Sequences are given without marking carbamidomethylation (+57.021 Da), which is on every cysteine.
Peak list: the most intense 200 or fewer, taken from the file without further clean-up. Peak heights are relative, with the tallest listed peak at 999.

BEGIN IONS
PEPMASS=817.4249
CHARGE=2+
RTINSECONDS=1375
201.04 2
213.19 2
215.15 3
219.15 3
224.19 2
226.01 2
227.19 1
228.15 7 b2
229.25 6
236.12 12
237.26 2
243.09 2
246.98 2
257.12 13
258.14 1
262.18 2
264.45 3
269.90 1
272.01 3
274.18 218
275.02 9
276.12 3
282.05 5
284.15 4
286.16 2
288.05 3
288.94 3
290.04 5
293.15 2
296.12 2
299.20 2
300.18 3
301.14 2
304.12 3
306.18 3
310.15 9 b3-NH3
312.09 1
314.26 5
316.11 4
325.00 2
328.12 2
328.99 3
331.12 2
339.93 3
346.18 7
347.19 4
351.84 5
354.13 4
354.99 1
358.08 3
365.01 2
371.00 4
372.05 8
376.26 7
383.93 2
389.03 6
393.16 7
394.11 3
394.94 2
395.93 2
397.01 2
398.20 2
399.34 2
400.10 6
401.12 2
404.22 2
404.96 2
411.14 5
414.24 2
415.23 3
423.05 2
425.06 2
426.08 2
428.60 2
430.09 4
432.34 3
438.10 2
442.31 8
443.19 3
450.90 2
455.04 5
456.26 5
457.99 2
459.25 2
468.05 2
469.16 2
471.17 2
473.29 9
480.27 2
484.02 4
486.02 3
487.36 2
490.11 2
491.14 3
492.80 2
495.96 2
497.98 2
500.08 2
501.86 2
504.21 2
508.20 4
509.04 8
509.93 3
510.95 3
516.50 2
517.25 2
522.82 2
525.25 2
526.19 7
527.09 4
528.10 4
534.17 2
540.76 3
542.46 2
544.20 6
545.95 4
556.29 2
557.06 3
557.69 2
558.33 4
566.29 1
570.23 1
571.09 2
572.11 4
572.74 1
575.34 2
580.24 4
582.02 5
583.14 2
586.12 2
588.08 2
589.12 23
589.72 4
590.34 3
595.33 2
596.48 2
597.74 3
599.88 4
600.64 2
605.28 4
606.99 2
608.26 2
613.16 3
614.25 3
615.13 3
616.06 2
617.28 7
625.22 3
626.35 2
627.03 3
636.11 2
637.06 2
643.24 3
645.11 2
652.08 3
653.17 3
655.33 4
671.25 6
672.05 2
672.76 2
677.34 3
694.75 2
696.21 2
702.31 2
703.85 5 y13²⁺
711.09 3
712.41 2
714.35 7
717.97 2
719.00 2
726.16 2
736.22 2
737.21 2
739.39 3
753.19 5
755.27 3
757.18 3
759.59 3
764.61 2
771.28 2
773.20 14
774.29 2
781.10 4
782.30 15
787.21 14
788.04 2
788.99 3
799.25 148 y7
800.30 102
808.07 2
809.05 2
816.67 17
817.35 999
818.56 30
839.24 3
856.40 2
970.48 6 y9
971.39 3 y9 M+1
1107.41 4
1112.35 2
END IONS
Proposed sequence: NIVEAHNGSITVHSR 75%
Measured neutral mass: 1632.835 Da

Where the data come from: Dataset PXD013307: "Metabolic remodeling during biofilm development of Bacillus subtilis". The sample analysed here came from Bacillus subtilis subsp. subtilis NCIB 3610 = ATCC 6051 = DSM 10. Recorded for this sample: strain: NCIB 3610; material: pellicle biofilm cells; time: 32 h. The protease here was trypsin. Acquired with HCD fragmentation. Fragment m/z values are accurate only to about 0.5.